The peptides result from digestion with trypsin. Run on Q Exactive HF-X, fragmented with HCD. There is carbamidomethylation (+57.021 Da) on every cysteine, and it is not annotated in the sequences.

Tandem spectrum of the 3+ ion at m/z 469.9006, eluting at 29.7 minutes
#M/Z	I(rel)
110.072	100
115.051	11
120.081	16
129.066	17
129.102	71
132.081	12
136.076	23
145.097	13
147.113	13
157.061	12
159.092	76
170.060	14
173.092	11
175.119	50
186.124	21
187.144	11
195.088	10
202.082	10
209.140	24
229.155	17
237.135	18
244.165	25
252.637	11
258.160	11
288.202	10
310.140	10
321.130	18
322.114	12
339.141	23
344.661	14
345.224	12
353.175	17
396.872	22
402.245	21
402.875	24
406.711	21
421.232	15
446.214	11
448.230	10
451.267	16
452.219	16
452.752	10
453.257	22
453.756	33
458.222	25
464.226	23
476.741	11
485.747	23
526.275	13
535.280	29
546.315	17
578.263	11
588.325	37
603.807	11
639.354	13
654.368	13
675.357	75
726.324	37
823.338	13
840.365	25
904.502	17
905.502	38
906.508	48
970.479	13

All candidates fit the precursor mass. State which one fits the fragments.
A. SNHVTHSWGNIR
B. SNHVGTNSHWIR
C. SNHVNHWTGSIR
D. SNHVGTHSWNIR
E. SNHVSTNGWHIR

D, peptide SNHVGTHSWNIR.

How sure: near certain
Ion assignments: imm H (110.072), imm W (159.092), y5 (675.357), y1 (175.119), y4 (588.325), y9 2+ (535.280), y10 3+ (402.875), int HV-CO (209.140), y8 2+ (485.747), p-NH3 3+ (464.226), b3 (339.141), y3 (402.245), y6 2+ (406.711), int HV (237.135), b3-H2O (321.130), y8 (970.479), y9-H2O 2+ (526.275), b3-NH3 (322.114), y8-H2O 2+ (476.741), y10 2+ (603.807), b6-H2O (578.263), y2 (288.202), b2 (202.082), y7-H2O 2+ (448.230)